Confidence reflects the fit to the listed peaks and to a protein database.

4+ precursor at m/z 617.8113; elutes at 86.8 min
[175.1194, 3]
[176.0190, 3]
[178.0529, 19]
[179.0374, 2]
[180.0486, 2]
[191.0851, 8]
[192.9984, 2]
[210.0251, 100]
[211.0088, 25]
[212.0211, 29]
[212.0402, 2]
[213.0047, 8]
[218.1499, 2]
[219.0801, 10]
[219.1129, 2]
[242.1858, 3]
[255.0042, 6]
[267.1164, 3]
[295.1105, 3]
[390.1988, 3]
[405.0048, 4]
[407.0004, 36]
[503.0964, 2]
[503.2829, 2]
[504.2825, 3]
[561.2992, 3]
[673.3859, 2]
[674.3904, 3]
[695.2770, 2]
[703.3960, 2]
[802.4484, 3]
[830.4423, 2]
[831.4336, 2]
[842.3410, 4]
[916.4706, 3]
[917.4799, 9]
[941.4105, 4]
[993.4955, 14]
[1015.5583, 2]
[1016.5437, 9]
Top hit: GKVIEAC[Carbamidomethyl]SAYRSMVDQGILGDAK
Reliability: high
Modifications: carbamidomethylation on C7
Monoisotopic mass: 2467.2199 Da
Precursor mass error: -1.6 ppm
Explained intensity: 4%
Bonds covered: 6 of 22
Observed mass: 2467.216 Da
Order taken from the database: G1-A9, Y10-M13, V14-Q16, G17-I18, G20-D21, A22-K23
Peak assignments:
y(2): 218.1499
y(4): 390.1988
y(5): 503.2829
y(7): 673.3859
b(9): 916.4706
y(10): 1015.5583

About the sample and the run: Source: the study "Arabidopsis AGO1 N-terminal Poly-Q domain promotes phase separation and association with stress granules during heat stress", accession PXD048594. The sample originates from Arabidopsis thaliana. Experimental condition: material: seedlings, GFP immunoprecipitate. Digestion protease: trypsin. The measurements were made on Q Exactive Plus.